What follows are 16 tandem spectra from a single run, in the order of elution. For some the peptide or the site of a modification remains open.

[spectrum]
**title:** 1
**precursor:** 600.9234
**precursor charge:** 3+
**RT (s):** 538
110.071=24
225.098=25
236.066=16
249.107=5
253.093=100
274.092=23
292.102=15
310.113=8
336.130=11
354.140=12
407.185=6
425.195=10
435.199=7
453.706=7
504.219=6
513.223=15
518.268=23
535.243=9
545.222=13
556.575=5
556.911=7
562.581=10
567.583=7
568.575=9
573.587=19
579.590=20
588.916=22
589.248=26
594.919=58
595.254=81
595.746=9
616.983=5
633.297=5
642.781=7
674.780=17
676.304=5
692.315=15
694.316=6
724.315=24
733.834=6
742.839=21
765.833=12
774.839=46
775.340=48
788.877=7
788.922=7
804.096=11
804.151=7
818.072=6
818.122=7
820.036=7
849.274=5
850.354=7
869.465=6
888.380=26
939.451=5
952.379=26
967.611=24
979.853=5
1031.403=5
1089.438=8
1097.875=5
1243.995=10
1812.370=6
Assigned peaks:
110.071 → immonium H
225.098 → a2
253.093 → b2
310.113 → HGD internal
336.130 → b3-H2O
354.140 → b3
425.195 → b8(2+)
435.199 → b4-H2O
453.706 → b9(2+)
513.223 → y9-CH4SO(2+)
518.268 → y4
545.222 → y9(2+)
562.581 → y15(3+)
579.590 → precursor-CH4SO(3+)
594.919 → precursor-H2O(3+)
595.254 → precursor-NH3(3+)
595.746 → y10(2+)
633.297 → y5
642.781 → y12-CH4SO(2+)
674.780 → y12(2+)
692.315 → y13-CH4SO(2+)
694.316 → b7-H2O
724.315 → y13(2+)
742.839 → y14-CH4SO(2+)
765.833 → y14-H2O(2+)
774.839 → y14(2+)
775.340 → y14(2+) 13C
888.380 → y8-CH4SO
952.379 → y8
1089.438 → y9
Ranked matches:
- DHTVSATHGDM(ox)DQNTR, high

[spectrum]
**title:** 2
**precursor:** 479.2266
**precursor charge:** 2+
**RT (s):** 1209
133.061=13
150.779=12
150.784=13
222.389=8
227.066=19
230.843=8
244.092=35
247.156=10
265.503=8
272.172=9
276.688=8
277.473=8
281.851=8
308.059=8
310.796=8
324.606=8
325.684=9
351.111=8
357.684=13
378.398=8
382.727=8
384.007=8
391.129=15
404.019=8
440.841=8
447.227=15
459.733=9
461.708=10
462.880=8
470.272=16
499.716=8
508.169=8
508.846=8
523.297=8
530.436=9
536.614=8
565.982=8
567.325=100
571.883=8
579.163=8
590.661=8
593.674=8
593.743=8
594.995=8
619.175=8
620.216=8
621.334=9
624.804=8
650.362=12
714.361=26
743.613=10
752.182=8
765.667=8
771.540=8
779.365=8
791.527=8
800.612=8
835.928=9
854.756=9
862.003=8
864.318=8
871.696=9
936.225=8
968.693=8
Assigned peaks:
227.066 → b2-NH3
244.092 → b2
272.172 → y2
325.684 → y6-CH4SO(2+)
357.684 → y6(2+)
391.129 → b3
447.227 → precursor-CH4SO(2+)
470.272 → y4
567.325 → y5
650.362 → y6-CH4SO
714.361 → y6
Ranked matches:
- DQM(ox)PPTPR, high

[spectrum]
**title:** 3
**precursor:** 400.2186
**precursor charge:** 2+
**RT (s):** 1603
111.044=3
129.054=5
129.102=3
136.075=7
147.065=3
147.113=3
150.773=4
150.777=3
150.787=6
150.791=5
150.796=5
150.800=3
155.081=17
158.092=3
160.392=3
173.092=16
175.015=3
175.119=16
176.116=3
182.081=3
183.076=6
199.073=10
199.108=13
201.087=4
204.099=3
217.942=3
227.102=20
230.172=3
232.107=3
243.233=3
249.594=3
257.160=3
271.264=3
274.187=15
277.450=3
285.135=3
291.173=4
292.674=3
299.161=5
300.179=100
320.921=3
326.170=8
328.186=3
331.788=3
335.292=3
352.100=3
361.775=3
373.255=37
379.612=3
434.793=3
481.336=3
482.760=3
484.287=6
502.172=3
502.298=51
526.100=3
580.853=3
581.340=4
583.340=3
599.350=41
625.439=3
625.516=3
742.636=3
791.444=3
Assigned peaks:
158.092 → y1-NH3
173.092 → a2
175.119 → y1
183.076 → b2-H2O
199.108 → PE-CO internal
201.087 → b2
227.102 → PE internal
257.160 → y2-NH3
274.187 → y2
291.173 → y5-H2O(2+)
300.179 → y5(2+)
326.170 → PEV internal
328.186 → EVV internal
373.255 → y3
484.287 → y4-H2O
502.298 → y4
581.340 → y5-H2O
599.350 → y5
Ranked matches:
- EAPEVVR, high

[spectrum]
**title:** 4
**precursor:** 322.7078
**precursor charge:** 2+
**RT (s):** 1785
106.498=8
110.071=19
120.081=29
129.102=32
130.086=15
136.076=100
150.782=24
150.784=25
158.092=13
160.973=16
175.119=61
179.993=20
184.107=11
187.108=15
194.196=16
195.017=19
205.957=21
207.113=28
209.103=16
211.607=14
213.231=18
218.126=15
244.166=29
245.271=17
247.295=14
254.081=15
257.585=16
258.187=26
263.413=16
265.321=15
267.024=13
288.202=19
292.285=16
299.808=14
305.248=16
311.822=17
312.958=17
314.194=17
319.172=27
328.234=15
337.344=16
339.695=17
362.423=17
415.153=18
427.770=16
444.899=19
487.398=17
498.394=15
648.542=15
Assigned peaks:
129.102 → y1-H2O
130.086 → y1-NH3
187.108 → y2-NH3
314.194 → precursor-NH3(2+)
Ranked matches:
- KAAAVGK, low

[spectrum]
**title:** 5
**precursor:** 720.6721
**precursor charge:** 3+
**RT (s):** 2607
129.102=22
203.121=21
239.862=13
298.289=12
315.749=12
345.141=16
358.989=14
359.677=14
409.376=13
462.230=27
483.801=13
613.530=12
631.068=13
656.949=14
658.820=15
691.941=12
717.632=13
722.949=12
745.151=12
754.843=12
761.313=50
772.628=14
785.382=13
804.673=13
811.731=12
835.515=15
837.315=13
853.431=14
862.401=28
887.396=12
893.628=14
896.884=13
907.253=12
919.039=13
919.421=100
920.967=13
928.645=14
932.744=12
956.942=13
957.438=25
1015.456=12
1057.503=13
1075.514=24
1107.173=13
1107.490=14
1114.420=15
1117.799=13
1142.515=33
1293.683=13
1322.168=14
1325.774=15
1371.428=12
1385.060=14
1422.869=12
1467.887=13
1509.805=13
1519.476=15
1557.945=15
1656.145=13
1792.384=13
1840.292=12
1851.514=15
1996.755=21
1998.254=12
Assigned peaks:
129.102 → y1-H2O
203.121 → a2
345.141 → ESQ internal
359.677 → y7(2+)
462.230 → y5
761.313 → b7
862.401 → y9
919.421 → y10
956.942 → y21-NH3(2+)
957.438 → b9
1057.503 → y12-H2O
1075.514 → y12
1142.515 → b12
Ranked matches:
- MVGESQEPVGAGVGGSQQGGSNK, fairly high

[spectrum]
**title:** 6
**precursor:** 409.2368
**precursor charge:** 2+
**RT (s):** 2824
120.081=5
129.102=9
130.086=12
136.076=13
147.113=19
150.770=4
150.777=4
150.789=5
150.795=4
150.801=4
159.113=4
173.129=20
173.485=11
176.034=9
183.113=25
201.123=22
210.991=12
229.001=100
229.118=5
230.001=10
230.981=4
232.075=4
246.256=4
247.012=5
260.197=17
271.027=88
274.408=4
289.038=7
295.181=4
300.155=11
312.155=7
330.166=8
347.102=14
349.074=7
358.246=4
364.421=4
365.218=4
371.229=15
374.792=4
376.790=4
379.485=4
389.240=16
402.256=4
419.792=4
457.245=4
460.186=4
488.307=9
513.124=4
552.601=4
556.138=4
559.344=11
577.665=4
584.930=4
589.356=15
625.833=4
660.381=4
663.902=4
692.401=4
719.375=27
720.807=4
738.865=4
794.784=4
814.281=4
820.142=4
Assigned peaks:
129.102 → y1-H2O
130.086 → y1-NH3
147.113 → y1
201.123 → a2
229.118 → b2
260.197 → y2
295.181 → y5(2+)
312.155 → b3-H2O
330.166 → b3
371.229 → y3-H2O
389.240 → y3
488.307 → y4
589.356 → y5
Ranked matches:
- EVTVELK, high

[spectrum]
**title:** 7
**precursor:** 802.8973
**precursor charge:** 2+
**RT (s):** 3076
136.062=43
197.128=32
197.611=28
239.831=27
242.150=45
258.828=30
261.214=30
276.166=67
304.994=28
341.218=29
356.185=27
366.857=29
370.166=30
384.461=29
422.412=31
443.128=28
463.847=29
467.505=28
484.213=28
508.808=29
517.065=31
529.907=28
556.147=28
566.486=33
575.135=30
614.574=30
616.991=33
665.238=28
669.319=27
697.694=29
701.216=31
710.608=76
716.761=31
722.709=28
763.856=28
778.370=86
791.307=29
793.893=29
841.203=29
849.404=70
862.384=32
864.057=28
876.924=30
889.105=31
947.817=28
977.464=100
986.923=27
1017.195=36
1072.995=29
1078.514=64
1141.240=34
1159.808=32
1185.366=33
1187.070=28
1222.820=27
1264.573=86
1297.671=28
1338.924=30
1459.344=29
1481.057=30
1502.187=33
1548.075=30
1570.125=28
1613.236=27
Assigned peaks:
242.150 → b3
276.166 → y2
341.218 → b4
778.370 → y8
793.893 → precursor-H2O(2+)
849.404 → y9
977.464 → y11
1078.514 → y12
1264.573 → y14
Ranked matches:
- AAVVDATGAASSAAADTR, fairly high

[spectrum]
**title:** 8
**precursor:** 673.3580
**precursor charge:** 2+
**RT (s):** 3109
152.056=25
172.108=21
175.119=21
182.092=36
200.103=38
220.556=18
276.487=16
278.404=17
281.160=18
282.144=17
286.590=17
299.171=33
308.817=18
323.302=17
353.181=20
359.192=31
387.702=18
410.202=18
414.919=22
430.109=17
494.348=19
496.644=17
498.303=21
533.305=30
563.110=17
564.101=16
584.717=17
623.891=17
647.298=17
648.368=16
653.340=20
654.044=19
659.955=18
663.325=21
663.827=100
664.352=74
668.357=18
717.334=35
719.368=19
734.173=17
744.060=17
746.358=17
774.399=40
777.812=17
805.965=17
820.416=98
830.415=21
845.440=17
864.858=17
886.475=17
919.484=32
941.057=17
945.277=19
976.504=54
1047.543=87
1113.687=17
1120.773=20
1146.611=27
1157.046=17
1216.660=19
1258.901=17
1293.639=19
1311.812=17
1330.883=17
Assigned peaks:
172.108 → a2
175.119 → y1
182.092 → b2-H2O
200.103 → b2
281.160 → b3-H2O
282.144 → b3-NH3
299.171 → b3
353.181 → b4-NH3
359.192 → SASL internal
410.202 → b5-NH3
533.305 → y5
664.352 → precursor-H2O(2+)
719.368 → y7
820.416 → y8
919.484 → y9
976.504 → y10
1047.543 → y11
1146.611 → y12
Ranked matches:
- QAVAGVTADSASLR, high

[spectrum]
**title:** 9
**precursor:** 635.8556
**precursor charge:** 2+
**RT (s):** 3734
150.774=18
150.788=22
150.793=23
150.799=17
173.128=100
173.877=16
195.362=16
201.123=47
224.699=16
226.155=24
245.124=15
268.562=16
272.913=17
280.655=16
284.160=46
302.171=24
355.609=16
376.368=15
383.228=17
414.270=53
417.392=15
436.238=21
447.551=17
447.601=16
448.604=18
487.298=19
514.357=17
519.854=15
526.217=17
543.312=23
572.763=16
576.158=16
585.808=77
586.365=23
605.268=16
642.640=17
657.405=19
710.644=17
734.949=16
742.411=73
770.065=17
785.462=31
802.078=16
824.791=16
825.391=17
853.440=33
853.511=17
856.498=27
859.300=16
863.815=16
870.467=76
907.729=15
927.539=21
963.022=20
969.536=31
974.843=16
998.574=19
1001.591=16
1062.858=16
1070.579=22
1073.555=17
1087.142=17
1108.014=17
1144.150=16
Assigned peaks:
173.128 → a2
201.123 → b2
284.160 → b3-H2O
302.171 → b3
383.228 → b4-H2O
414.270 → y4
543.312 → y5
742.411 → y8
853.440 → y9-NH3
870.467 → y9
969.536 → y10
1070.579 → y11
Ranked matches:
- SLTVQGAAEGPLK, high

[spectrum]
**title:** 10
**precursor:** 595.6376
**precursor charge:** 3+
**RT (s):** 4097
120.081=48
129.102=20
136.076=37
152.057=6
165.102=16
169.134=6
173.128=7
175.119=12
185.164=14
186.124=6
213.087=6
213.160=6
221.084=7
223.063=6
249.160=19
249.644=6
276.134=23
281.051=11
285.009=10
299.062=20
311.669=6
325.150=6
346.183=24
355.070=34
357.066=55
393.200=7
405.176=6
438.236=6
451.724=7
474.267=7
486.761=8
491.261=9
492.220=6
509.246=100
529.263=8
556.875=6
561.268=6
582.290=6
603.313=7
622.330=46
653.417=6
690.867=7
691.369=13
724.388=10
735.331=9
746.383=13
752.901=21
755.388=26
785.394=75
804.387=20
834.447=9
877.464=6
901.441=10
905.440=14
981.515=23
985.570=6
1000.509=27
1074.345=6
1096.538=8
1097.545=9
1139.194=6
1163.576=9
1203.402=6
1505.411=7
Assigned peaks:
120.081 → immonium F
136.076 → immonium Y
175.119 → y1
213.087 → DP internal
276.134 → b2
311.669 → y5(2+)
346.183 → y3
393.200 → y6(2+)
405.176 → b3
491.261 → y8(2+)
492.220 → y4-NH3
509.246 → y4
561.268 → b5
582.290 → b10(2+)
622.330 → y5
690.867 → y12(2+)
746.383 → y13-H2O(2+)
755.388 → y13(2+)
785.394 → y6
804.387 → b7
901.441 → b8
981.515 → y8
1000.509 → b9
1096.538 → y9
1097.545 → y9 13C
1163.576 → b10
Ranked matches:
- FQEGVKDPVYIYGNR, high

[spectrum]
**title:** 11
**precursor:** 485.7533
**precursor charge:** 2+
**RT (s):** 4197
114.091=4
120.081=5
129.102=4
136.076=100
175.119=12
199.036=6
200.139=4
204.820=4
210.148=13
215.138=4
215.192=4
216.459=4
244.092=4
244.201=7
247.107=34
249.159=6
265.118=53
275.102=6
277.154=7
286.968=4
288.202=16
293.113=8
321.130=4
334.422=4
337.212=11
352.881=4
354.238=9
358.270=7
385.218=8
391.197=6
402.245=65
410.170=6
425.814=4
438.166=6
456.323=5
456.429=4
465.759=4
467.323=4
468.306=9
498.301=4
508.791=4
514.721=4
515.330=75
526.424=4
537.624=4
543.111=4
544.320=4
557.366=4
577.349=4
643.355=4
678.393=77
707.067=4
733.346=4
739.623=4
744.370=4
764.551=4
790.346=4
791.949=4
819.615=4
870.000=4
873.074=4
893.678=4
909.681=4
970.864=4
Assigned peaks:
136.076 → immonium Y
175.119 → y1
249.159 → YL-CO internal
265.118 → a2
275.102 → b2-H2O
277.154 → YL internal
288.202 → y2
293.113 → b2
385.218 → y3-NH3
391.197 → YLN internal
402.245 → y3
438.166 → b3-H2O
498.301 → y4-NH3
515.330 → y4
678.393 → y5
Ranked matches:
- EYYLNIR, high

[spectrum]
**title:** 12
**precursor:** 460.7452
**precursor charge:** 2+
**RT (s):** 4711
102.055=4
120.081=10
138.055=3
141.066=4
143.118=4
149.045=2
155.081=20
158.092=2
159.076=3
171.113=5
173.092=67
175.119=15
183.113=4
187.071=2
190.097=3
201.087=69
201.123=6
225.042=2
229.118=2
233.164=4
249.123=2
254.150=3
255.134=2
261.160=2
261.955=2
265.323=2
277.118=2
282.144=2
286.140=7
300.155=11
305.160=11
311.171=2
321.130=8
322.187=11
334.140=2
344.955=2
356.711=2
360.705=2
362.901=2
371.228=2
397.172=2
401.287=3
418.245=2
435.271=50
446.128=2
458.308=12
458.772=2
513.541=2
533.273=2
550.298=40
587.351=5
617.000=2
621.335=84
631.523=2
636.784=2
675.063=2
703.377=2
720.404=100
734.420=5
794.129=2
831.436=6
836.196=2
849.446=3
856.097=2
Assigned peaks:
102.055 → immonium E
120.081 → immonium F
143.118 → VA-CO internal
158.092 → y1-NH3
159.076 → AD-CO internal
171.113 → VA internal
173.092 → a2
175.119 → y1
187.071 → AD internal
201.087 → b2
201.123 → EV-CO internal
229.118 → EV internal
233.164 → LF-CO internal
261.160 → LF internal
282.144 → b3-H2O
286.140 → VAD internal
300.155 → b3
305.160 → y2-NH3
311.171 → y5(2+)
322.187 → y2
360.705 → y6(2+)
418.245 → y3-NH3
435.271 → y3
533.273 → y4-NH3
550.298 → y4
621.335 → y5
703.377 → y6-NH3
720.404 → y6
831.436 → y7-H2O
849.446 → y7
Ranked matches:
- AEVADLFR, high

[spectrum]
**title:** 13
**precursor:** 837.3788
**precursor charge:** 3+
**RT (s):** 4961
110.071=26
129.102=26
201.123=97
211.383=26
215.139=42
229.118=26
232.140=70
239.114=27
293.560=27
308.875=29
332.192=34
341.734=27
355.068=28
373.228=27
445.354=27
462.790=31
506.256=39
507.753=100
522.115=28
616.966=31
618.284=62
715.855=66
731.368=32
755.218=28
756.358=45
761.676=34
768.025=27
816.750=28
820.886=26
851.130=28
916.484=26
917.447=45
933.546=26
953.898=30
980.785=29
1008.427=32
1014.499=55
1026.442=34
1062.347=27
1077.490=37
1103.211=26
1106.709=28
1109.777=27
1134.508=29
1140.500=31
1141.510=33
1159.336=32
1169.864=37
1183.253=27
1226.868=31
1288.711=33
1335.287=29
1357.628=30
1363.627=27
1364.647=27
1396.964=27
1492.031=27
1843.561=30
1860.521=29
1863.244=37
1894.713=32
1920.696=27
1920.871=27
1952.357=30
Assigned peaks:
110.071 → immonium H
201.123 → a2
229.118 → b2
232.140 → y2
507.753 → y9(2+)
618.284 → y6
731.368 → y7
917.447 → y8
1014.499 → y9
1141.510 → y20(2+)
1363.627 → y12
Ranked matches:
- DIETDSTHTFPDHPWLSSPDGR, fairly high

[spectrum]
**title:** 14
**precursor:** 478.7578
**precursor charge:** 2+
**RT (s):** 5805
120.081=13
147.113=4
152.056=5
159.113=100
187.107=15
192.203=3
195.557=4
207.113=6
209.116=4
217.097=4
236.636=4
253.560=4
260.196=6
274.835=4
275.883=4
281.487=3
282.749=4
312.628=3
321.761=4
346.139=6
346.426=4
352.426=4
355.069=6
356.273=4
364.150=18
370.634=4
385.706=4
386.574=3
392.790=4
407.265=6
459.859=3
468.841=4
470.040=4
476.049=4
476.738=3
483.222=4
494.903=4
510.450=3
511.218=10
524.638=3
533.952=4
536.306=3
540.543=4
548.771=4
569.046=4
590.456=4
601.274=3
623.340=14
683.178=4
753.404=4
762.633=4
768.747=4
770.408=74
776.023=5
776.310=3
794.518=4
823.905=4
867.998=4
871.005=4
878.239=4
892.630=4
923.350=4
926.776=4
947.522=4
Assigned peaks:
120.081 → immonium F
147.113 → y1
159.113 → a2
187.107 → b2
260.196 → y2
346.139 → FSE-H2O internal
364.150 → FSE internal
385.706 → y6(2+)
407.265 → y3
511.218 → FSEF internal
536.306 → y4
623.340 → y5
770.408 → y6
Ranked matches:
- SVFSEFIK, high

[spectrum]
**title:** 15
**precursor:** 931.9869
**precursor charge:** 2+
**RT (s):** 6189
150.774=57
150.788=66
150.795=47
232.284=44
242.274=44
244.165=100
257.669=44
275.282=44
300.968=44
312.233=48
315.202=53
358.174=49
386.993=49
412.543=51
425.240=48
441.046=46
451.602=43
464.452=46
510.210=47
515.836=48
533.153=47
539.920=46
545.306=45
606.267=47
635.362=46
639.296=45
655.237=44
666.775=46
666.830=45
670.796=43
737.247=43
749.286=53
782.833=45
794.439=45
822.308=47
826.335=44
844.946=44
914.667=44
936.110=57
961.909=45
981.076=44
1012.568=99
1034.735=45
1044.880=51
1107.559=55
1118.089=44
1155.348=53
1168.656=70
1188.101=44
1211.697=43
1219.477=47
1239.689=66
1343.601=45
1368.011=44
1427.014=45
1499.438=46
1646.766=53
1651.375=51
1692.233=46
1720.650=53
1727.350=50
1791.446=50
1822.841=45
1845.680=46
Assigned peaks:
244.165 → y2
315.202 → y3
606.267 → b7-H2O
1012.568 → y9
1168.656 → y11
1239.689 → y12
Ranked matches:
- GYAGAGFAGVLIEDQVAPK, fairly high

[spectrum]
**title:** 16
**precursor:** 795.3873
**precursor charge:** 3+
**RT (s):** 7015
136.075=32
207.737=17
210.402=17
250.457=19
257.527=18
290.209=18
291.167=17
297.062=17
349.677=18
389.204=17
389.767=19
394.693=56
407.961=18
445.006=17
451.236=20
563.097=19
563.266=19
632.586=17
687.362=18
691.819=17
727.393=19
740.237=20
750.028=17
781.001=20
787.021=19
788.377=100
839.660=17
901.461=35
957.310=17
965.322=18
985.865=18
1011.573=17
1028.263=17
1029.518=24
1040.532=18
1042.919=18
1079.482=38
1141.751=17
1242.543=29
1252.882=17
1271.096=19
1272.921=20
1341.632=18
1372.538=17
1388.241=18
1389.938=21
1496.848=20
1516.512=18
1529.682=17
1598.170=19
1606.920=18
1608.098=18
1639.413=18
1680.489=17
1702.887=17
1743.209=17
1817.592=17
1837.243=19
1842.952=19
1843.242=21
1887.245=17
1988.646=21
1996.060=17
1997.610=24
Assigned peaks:
136.075 → immonium Y
394.693 → y7(2+)
451.236 → y8(2+)
563.266 → y5
788.377 → y7
901.461 → y8
1029.518 → y9
1079.482 → b9
1242.543 → b10
Ranked matches:
- VPFWEFTGDYLQLPQSEEAK, fairly high

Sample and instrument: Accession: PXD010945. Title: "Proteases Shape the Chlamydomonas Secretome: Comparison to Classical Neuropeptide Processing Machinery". The sample under study is from Chlamydomonas reinhardtii. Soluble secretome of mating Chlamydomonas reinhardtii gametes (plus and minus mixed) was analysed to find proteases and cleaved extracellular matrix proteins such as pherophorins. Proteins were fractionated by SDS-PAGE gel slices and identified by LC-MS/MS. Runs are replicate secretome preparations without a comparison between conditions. Conditions of this sample: material: soluble secretome of mating gametes; extract: SDS-PAGE gel slice, tryptic digest. Digestion protease: trypsin. Spectra were acquired on Orbitrap Fusion.